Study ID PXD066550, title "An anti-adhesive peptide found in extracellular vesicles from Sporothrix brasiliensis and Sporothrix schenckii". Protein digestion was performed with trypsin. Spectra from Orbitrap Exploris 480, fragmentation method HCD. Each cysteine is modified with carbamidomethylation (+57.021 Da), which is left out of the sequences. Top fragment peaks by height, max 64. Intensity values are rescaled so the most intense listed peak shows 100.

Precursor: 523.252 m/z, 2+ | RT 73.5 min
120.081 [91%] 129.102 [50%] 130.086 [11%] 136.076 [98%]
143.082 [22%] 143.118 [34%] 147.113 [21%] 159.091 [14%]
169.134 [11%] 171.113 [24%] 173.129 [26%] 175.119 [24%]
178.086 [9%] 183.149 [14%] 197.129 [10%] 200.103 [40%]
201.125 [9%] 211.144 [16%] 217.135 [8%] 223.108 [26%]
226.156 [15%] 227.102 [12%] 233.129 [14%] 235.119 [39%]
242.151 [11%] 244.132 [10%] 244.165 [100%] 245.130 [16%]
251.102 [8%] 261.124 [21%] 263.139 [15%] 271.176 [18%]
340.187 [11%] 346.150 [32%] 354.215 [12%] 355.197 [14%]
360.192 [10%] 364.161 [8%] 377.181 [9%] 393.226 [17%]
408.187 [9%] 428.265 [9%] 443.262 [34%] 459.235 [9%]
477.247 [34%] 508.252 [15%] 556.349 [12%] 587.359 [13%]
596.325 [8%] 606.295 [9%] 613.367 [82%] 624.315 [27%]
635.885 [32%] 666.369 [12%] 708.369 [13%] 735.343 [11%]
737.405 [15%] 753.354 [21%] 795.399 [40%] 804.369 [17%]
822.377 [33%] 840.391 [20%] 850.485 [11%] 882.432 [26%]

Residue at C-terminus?
R = arginine.

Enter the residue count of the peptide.
9 residues long.

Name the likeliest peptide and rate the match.
- YSSSLDAFR (99%)

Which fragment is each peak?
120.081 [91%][imm. F] 129.102 [50%][none] 130.086 [11%][none] 136.076 [98%][imm. Y]
143.082 [22%][none] 143.118 [34%][none] 147.113 [21%][none] 159.091 [14%][none]
169.134 [11%][none] 171.113 [24%][none] 173.129 [26%][none] 175.119 [24%][y1]
178.086 [9%][none] 183.149 [14%][none] 197.129 [10%][none] 200.103 [40%][none]
201.125 [9%][none] 211.144 [16%][none] 217.135 [8%][none] 223.108 [26%][a2]
226.156 [15%][none] 227.102 [12%][none] 233.129 [14%][none] 235.119 [39%][none]
242.151 [11%][none] 244.132 [10%][none] 244.165 [100%][none] 245.130 [16%][none]
251.102 [8%][b2] 261.124 [21%][none] 263.139 [15%][none] 271.176 [18%][none]
340.187 [11%][none] 346.150 [32%][none] 354.215 [12%][none] 355.197 [14%][none]
360.192 [10%][none] 364.161 [8%][none] 377.181 [9%][none] 393.226 [17%][y3]
408.187 [9%][none] 428.265 [9%][none] 443.262 [34%][none] 459.235 [9%][none]
477.247 [34%][none] 508.252 [15%][y4] 556.349 [12%][none] 587.359 [13%][none]
596.325 [8%][none] 606.295 [9%][none] 613.367 [82%][none] 624.315 [27%][none]
635.885 [32%][none] 666.369 [12%][none] 708.369 [13%][y6] 735.343 [11%][none]
737.405 [15%][none] 753.354 [21%][none] 795.399 [40%][y7] 804.369 [17%][none]
822.377 [33%][none] 840.391 [20%][none] 850.485 [11%][none] 882.432 [26%][y8]
Another precursor seems to contribute: HPELFESLGIAQPK/3 at m/z 522.62, with y1 147.113, b2 235.119, y2 244.165, b3 364.161, y4 443.262, b4 477.247, y5 556.349, y6 613.367, b5 624.315, b6 753.354, b7 840.391